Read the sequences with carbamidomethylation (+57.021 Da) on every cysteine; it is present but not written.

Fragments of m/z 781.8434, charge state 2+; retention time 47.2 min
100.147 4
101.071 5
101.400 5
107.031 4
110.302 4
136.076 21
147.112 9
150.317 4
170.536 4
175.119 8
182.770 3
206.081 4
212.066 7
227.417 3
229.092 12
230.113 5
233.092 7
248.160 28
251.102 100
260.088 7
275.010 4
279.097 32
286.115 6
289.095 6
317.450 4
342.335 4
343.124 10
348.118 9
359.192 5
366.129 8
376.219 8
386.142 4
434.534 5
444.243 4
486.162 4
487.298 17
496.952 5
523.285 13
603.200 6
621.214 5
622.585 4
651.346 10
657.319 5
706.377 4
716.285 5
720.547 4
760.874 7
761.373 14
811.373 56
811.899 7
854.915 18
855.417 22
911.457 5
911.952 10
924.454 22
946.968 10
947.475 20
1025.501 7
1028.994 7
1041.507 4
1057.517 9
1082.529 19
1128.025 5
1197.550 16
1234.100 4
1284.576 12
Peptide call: DYSDGTICQFQTK 0.99
Modifications: only the fixed ones; Formula: C66H99N17O25S; Matched intensity: 57%; Observed mass: 1561.672 Da; Order taken from the database: D1-Y2
Peak assignments:
101.071  Q immonium
136.076  Y immonium
147.112  y1
230.113  int. QT
248.160  y2
251.102  a2
260.088  int. SDG
279.097  b2
289.095  int. CQ
348.118  b3-H2O
359.192  y3-NH3
366.129  b3
376.219  y3
523.285  y4
621.214  b6-H2O
651.346  y5
811.373  y6
924.454  y7
1025.501  y8
1082.529  y9
1197.550  y10
1284.576  y11

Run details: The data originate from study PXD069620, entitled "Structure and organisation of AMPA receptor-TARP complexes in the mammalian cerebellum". The sample is from Sus scrofa domesticus. Conditions of this sample: material: cerebellar synaptosome AMPA receptor complexes; treatment: GluA4 nanobody (Nb74) pull-down. The sample was digested using trypsin. Fragment spectra were generated by HCD and measured on Q Exactive Plus.